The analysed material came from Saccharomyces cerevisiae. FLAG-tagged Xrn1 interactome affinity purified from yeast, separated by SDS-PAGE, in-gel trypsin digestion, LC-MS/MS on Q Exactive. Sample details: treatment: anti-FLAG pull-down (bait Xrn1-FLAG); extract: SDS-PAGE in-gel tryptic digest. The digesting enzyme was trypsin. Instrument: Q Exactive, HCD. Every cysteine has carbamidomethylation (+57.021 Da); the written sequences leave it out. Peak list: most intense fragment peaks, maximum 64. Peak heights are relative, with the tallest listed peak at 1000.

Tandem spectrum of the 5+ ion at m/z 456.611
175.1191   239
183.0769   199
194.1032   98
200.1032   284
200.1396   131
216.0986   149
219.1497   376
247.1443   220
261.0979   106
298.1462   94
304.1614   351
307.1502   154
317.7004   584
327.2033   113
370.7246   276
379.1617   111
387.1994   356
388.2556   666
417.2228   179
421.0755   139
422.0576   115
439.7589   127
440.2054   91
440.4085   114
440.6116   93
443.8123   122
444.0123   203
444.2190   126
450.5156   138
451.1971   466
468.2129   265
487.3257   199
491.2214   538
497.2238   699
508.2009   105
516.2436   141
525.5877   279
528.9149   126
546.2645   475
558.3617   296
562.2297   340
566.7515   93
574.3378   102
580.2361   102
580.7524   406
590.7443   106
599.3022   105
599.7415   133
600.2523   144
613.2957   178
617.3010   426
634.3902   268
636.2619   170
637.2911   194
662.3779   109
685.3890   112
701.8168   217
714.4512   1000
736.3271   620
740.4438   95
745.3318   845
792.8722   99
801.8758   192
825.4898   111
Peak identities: 175.1191 y1 +R, 304.1614 y2 +E, 451.1971 y3 +M[Oxidation], 580.2361 y4 +E, 580.7524 b9^2, 637.2911 b10^2 +L, 701.8168 b11^2 +E, 468.2129 b11^3, 745.3318 b12^2 +S, 497.2238 b12^3, 801.8758 b13^2 +L, 387.1994 y3-CH4SO, 516.2436 y4-CH4SO, 562.2297 y4-H2O, 613.2957 y5-CH4SO, 736.3271 b12-H2O^2, 792.8722 b13-H2O^2, 443.8123 prec-CH4SO^5, 444.0123 prec-CH4SO^5 isotope
Match: YKDESDREHLESLPEM[Oxidation]ER (confidence 0.99)
Formula: C94H147N27O37S
Calculated mass: 2278.0172 Da
Matched intensity: 38%
Bond coverage: 9 of 17
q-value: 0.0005
Protein's organism: Saccharomyces cerevisiae
Measured neutral mass: 2278.019 Da
Order not shown by the fragments: Y1-H9